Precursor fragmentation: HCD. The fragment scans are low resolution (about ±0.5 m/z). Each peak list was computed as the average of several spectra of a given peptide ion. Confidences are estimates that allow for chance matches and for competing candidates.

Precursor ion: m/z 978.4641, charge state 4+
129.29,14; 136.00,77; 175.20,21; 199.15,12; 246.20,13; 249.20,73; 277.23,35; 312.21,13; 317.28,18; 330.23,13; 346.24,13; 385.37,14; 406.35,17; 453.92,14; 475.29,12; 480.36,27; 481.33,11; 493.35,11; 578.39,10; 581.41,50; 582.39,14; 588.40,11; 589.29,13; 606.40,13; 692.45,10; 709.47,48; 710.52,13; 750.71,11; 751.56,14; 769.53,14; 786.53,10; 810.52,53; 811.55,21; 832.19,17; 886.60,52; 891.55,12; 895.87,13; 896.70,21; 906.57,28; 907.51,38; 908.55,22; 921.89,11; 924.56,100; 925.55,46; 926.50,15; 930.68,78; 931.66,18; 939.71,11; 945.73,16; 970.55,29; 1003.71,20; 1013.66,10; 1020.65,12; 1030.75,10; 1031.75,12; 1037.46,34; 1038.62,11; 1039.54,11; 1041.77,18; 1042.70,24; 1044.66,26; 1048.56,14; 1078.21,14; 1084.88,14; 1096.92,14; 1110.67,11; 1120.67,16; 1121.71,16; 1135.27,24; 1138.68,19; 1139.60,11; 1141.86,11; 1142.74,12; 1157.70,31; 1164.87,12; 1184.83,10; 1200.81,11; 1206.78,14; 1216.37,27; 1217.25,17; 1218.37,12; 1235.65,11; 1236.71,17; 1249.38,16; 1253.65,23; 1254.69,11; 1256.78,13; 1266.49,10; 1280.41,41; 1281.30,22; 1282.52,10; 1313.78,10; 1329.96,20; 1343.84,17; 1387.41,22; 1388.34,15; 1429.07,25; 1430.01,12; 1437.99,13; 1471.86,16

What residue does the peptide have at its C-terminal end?
That is arginine (R).

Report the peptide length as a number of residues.
The peptide has 32 residues.

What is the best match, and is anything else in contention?
YLESLYPGWKYDEATHQWYQVDTLNTQTYAAR (confidence 0.99)

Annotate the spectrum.
m/z 136.00: imm Y
m/z 175.20: y1
m/z 246.20: y2
m/z 249.20: a2
m/z 277.23: b2
m/z 317.28: y3
m/z 406.35: b3
m/z 475.29: b4-H2O
m/z 480.36: y4
m/z 481.33: y4 13C
m/z 493.35: b4
m/z 578.39: a5
m/z 581.41: y5
m/z 582.39: y5 13C
m/z 588.40: b5-H2O
m/z 606.40: b5
m/z 692.45: y6-NH3
m/z 709.47: y6
m/z 710.52: y6 13C
m/z 769.53: b6
m/z 810.52: y7
m/z 811.55: y7 13C
m/z 906.57: y8-H2O
m/z 907.51: y8-NH3
m/z 908.55: y8-NH3 13C
m/z 924.56: y8
m/z 925.55: y8 13C
m/z 1020.65: y9-NH3
m/z 1037.46: y9
m/z 1038.62: y9 13C
m/z 1041.77: b17++
m/z 1120.67: y10-H2O
m/z 1138.68: y10
m/z 1139.60: y10 13C
m/z 1216.37: b19++
m/z 1235.65: y11-H2O
m/z 1236.71: y11-NH3
m/z 1253.65: y11
m/z 1254.69: y11 13C
m/z 1280.41: b20++
m/z 1329.96: b21++
m/z 1387.41: b22++
m/z 1437.99: b23++

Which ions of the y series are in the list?
y1, y2, y3, y4, y5, y6, y7, y8, y9, y10 and y11.

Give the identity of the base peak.
You are looking at y8 at m/z 924.56, which corresponds to the last 8 residues (NTQTYAAR), charge 1+.

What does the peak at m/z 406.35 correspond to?
The ion b3 accounts for m/z 406.35: the first 3 residues (YLE), charge 1+.

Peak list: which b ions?
b2, b3, b4, b5, b6, b17, b19, b20, b21, b22 and b23.